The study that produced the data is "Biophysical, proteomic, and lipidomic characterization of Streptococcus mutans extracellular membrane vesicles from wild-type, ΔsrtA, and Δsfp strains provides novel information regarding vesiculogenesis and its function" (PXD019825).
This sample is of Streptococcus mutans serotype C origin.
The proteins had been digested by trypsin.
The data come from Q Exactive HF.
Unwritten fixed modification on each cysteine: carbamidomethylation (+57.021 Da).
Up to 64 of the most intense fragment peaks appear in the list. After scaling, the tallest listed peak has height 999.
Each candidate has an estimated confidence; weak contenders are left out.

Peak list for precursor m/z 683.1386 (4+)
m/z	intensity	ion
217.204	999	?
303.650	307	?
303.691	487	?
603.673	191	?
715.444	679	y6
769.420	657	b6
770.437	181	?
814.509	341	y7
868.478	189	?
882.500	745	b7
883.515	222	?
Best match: LLRQEELLAAFFENQLVAVLEKR (0.60)
Neutral mass: 2728.525 Da